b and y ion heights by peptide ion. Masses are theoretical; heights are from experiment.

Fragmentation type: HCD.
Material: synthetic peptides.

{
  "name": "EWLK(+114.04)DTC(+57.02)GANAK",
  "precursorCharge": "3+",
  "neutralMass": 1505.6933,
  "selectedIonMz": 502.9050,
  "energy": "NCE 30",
  "mass": [147.113, 218.150, 310.645, 316.129, 332.193, 361.169, 403.230, 429.213, 460.251, 539.751, 596.293, 620.282, 671.351, 721.330, 836.357, 1078.495],
  "intensity": [200, 120, 130, 90, 170, 70, 110, 10, 999, 400, 320, 679, 30, 240, 340, 30],
  "ion": ["y1", "y2", "y6^2", "b2", "y3", "y7^2", "y4", "b3", "y5", "y9^2", "y10^2", "y6", "b4", "y7", "y8", "y9"]
}

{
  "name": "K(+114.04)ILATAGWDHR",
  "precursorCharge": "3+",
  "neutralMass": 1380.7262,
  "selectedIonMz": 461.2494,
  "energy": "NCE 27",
  "mass": [156.593, 175.119, 214.106, 307.146, 312.178, 321.203, 335.656, 356.229, 356.721, 371.175, 421.699, 427.205, 457.217, 469.313, 513.759, 540.350, 570.301, 604.315, 613.284, 641.398, 670.306, 712.435, 741.343, 769.457, 842.390, 913.427, 1026.512, 1070.563, 1139.596],
  "intensity": [90, 170, 40, 190, 719, 30, 500, 160, 20, 310, 250, 470, 290, 160, 689, 230, 150, 20, 350, 260, 999, 130, 440, 160, 300, 190, 90, 20, 20],
  "ion": ["y2^2", "y1", "y3^2", "y4^2", "y2", "b5^2", "y5^2", "b2", "b6^2", "y6^2", "y7^2", "y3", "y8^2", "b3", "y9^2", "b4", "y10^2", "b10^2", "y4", "b5", "y5", "b6", "y6", "b7", "y7", "y8", "y9", "b9", "y10"]
}

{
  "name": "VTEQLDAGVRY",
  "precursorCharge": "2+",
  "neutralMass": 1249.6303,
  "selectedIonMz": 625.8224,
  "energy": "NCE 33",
  "mass": [182.081, 201.123, 330.166, 338.182, 437.251, 458.225, 461.243, 494.272, 565.309, 571.309, 680.336, 686.336, 793.420, 921.479, 1050.521, 1151.569],
  "intensity": [20, 240, 30, 150, 60, 80, 20, 350, 779, 30, 999, 10, 769, 599, 629, 260],
  "ion": ["y1", "b2", "b3", "y2", "y3", "b4", "y8^2", "y4", "y5", "b5", "y6", "b6", "y7", "y8", "y9", "y10"]
}